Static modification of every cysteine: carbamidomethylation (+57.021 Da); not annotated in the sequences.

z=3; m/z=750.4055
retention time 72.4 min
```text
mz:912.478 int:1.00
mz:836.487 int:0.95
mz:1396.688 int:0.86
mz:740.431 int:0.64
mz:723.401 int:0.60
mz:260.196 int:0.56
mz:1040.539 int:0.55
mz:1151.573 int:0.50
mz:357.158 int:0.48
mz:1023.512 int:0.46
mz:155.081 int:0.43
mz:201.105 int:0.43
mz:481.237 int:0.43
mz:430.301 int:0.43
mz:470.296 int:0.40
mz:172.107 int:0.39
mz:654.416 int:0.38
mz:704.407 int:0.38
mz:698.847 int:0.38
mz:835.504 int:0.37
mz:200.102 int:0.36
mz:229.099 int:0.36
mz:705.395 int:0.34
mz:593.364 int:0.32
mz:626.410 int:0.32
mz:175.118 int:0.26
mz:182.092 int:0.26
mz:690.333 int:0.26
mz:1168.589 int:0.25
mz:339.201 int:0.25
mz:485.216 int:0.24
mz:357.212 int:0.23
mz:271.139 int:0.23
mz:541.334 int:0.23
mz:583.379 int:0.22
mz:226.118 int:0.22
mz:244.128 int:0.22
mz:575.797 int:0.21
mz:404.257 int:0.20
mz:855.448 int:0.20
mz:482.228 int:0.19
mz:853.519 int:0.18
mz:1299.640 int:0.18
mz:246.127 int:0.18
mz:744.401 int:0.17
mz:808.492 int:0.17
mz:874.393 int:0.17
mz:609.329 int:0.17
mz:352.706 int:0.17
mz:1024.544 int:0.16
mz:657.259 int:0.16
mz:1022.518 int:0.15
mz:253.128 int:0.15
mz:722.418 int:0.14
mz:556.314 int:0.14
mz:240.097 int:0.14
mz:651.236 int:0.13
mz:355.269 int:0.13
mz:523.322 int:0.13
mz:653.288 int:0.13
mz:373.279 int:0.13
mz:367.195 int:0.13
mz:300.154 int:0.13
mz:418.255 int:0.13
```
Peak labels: a2 = 172.107 | b2-H2O = 182.092 | b2 = 200.102 | internal PM-CO = 201.105 | internal PM = 229.099 | internal DK = 244.128 | b3-H2O = 253.128 | y2 = 260.196 | b3 = 271.139 | internal ALD = 300.154 | y3-H2O = 355.269 | internal PMQ = 357.158 | internal LDK = 357.212 | b4-NH3 = 367.195 | y3 = 373.279 | b8-H2O++ = 418.255 | y4 = 430.301 | internal LDKL = 470.296 | b5-H2O = 481.237 | b5-NH3 = 482.228 | internal PMQQ = 485.216 | y10-H2O++ = 575.797 | y5 = 593.364 | b6-H2O = 609.329 | internal PMQQGD = 657.259 | y12-NH3++ = 690.333 | y12++ = 698.847 | b7-H2O = 722.418 | b7-NH3 = 723.401 | b7 = 740.431 | parent-H2O+++ = 744.401 | b8-H2O = 835.504 | b8-NH3 = 836.487 | b8 = 853.519 | y8 = 912.478 | y9-H2O = 1022.518 | y9-NH3 = 1023.512 | y9 = 1040.539 | y10-NH3 = 1151.573 | y10 = 1168.589 | y11 = 1299.640 | y12 = 1396.688
Peptide call: QAALDKLLPMQQGDFYGILK
Conf.: secure
Close rivals: -
PTMs: none
Molecular formula: C103H165N25O29S
Intensity explained: 74%
Backbone bonds with an ion: 12 of 19
Residues whose order the peaks leave open: Q1-A2, L4-L7, G13-F15, L19-K20

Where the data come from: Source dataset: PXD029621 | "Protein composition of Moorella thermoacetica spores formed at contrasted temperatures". Sample: Moorella thermoacetica ATCC 39073. Conditions of this sample: strain: ATCC 39073; material: spores; treatment: sporulation at 55 °C; medium: meat liver agar; extract: total spore protein extract. Proteins were digested with trypsin. The fragmentation method was HCD, and the measurements were made on Exactive Plus.